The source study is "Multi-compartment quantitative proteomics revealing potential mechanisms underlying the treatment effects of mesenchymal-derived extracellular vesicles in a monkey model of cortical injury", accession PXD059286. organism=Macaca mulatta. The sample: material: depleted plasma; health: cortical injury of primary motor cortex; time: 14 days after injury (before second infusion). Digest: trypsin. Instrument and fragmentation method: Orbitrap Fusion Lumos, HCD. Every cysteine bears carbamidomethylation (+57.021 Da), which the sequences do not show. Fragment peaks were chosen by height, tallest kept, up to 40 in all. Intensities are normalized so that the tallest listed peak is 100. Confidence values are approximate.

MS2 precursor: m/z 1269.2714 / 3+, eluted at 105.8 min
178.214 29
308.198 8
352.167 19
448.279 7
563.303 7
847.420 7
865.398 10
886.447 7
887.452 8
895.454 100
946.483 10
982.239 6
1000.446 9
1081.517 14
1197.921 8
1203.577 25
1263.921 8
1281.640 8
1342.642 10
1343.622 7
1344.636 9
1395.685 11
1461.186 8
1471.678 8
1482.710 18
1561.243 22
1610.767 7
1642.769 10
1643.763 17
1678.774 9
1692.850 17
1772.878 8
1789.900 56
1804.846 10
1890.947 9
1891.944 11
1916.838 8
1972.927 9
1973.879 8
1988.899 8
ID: GFFVAGPSRYTCQGNSWTPPISNSLTCEKDSLTK [fairly high, 90%]
Mods: only the fixed ones; Error: +1.3 ppm; Intensity explained: 60%; Precursor neutral mass: 3804.792 Da
Marked peaks: int(PPI) 308.198 | b3 352.167 | y4 448.279 | y5 563.303 | b16(2+) 865.398 | y16-18(2+) 886.447 | y16(2+) 895.454 | b18-17(2+) 1000.446 | y9 1081.517 | y11 1281.640 | b12 1343.622 | b12+i 1344.636 | y12 1395.685 | b13 1471.678 | y13 1482.710 | y15 1692.850 | y16-17 1772.878 | y16 1789.900 | y17 1890.947 | y17+i 1891.944